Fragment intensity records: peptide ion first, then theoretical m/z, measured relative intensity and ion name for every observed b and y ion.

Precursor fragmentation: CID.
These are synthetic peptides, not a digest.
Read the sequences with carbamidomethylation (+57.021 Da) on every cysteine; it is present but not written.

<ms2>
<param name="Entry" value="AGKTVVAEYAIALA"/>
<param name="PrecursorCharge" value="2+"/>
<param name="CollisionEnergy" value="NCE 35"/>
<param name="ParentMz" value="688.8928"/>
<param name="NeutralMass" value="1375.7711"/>
<mass_to_charge>203.1390 257.1608 274.1761 314.1949 358.2085 378.7162 387.2602 457.2769 458.2973 495.7664 552.3084 556.3453 587.8270 621.3607 624.8635 627.3824 644.3690 653.3743 750.4033 756.4250 821.4404 919.4883 920.5088 990.5255 1019.5771 1103.6095 1120.6249 1174.6466 1248.7198</mass_to_charge>
<h>6.67 5.55 6.67 2.22 4.44 5.55 8.89 16.66 11.11 12.22 39.99 56.69 100.00 53.32 32.23 45.56 95.56 31.10 21.11 42.21 31.10 27.78 24.44 31.10 18.88 50.00 5.55 61.13 4.44</h>
<ann>"y2" "b3" "y3" "b7^2+" "b4" "b8^2+" "y4" "b5" "y5" "b10^2+" "b11^2+" "b6" "b12^2+" "y6" "y12^2+" "b7" "b13^2+" "y13^2+" "y7" "b8" "y8" "b9" "y9" "b10" "y10" "b11" "y11" "b12" "y12"</ann>
</ms2>

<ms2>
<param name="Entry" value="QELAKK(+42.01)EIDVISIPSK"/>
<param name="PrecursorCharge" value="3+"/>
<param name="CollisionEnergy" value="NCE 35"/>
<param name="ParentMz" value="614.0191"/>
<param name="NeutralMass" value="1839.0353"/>
<mass_to_charge>234.1448 258.1085 322.7025 331.1976 371.1925 372.2367 429.7502 435.2400 442.2296 444.2816 486.2922 491.7820 531.3137 549.2955 550.8135 570.3246 598.8297 635.8663 644.3978 655.3718 698.8878 699.9138 735.4323 740.4301 743.4662 755.4298 791.9744 803.9562 847.4722 856.4957 858.4931 869.4727 971.5771 982.5568 1097.5837 1100.6198</mass_to_charge>
<h>4.00 4.00 5.00 47.00 4.00 5.00 3.00 4.00 2.00 23.00 4.00 11.00 81.01 17.00 3.00 5.00 36.01 8.00 100.00 14.00 15.00 18.01 20.00 2.00 37.01 7.00 42.99 1.00 5.00 3.00 56.01 3.00 12.00 2.00 1.00 4.00</h>
<ann>"y2" "b2" "y6^2+" "y3" "b3" "y7^2+" "y8^2+" "b7^2+" "b4" "y4" "y9^2+" "b8^2+" "y5" "b9^2+" "y10^2+" "b5" "b10^2+" "y11^2+" "y6" "b11^2+" "b12^2+" "y12^2+" "y13^2+" "b6" "y7" "b13^2+" "y14^2+" "b14^2+" "b15^2+" "y15^2+" "y8" "b7" "y9" "b8" "b9" "y10"</ann>
</ms2>

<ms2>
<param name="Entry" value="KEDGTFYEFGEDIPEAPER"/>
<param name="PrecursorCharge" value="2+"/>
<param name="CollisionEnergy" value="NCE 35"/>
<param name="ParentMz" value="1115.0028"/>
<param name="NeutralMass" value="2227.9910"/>
<mass_to_charge>373.1718 401.2143 472.2514 531.2409 601.2940 652.2775 678.3093 698.3468 811.4308 841.3727 926.4578 928.9205 970.4153 1027.9469 1050.9553 1055.5004 1174.5051 1259.5902 1303.5477 1388.6328 1418.5747 1531.6587 1551.6962 1698.7646 1757.7540 1799.8123 1828.7913 1856.8337 1971.8607</mass_to_charge>
<h>7.00 12.00 39.99 2.00 1.00 1.00 4.00 87.01 100.00 8.00 21.00 3.00 17.00 2.00 2.00 6.00 2.00 33.01 7.00 17.00 52.98 39.99 14.00 8.00 7.00 2.00 7.00 14.00 2.00</h>
<ann>"b3" "y3" "y4" "b5" "y5" "b11^2+" "b6" "y6" "y7" "b7" "y8" "y16^2+" "b8" "b18^2+" "y18^2+" "y9" "b10" "y11" "b11" "y12" "b12" "b13" "y13" "y14" "b15" "y15" "b16" "y16" "y17"</ann>
</ms2>

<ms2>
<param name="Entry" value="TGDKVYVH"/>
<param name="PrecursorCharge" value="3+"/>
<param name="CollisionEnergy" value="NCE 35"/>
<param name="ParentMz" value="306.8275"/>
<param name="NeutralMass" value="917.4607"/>
<mass_to_charge>156.0768 159.0764 201.6028 209.6079 251.1370 255.1452 259.1421 323.1896 380.7030 382.2029 402.1983 409.2138 418.2085 517.2769</mass_to_charge>
<h>3.00 3.00 2.00 2.00 2.00 2.00 6.00 4.00 23.00 2.00 2.00 100.00 9.00 2.00</h>
<ann>"y1" "b2" "b4^2+" "y3^2+" "b5^2+" "y2" "y4^2+" "y5^2+" "y6^2+" "b7^2+" "b4" "y7^2+" "y3" "y4"</ann>
</ms2>